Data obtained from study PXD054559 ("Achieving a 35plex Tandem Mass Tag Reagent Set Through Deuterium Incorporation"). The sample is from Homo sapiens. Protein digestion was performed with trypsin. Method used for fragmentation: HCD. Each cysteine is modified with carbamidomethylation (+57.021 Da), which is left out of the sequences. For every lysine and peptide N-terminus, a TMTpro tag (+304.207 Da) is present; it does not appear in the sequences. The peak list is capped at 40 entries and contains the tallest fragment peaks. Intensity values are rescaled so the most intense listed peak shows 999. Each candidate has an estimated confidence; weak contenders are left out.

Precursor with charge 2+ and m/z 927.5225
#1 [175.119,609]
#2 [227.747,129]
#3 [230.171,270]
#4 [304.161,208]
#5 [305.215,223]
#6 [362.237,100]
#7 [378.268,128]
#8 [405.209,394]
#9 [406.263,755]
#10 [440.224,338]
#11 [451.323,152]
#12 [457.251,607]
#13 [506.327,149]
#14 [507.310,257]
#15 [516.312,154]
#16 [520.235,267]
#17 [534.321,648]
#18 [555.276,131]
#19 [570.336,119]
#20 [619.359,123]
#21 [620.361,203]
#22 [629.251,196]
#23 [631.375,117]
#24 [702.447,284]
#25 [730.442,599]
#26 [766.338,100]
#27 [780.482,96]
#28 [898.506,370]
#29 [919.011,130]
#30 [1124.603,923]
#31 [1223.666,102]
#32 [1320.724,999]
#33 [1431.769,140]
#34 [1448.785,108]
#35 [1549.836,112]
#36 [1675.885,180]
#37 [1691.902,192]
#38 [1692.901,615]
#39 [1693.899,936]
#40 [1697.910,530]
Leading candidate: TQPVPESQLLPGQR
Certainty: 0.99
Mods: only the fixed ones; Elemental formula: C75[13C]7H137N21[15N]2O25; Error: -1.5 ppm; Matched intensity: 60%; Bond coverage: 8 of 13; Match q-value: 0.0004; From protein: Isoform 2 of Tyrosine-protein kinase Lyn (LYN, P07948-2); Position in protein: 21-34
Annotation: 175.119 [y1]; 305.215 [intact tag]; 378.268 [a1]; 406.263 [b1]; 440.224 [y4-17]; 457.251 [y4]; 506.327 [a2]; 516.312 [b2-18]; 534.321 [b2]; 555.276 [PESQL internal]; 570.336 [y5]; 631.375 [b3]; 702.447 [a4]; 730.442 [b4]; 898.506 [y8]; 919.011 [precursor-17(2+)]; 1124.603 [y10]; 1223.666 [y11]; 1320.724 [y12]; 1431.769 [y13-17]; 1448.785 [y13]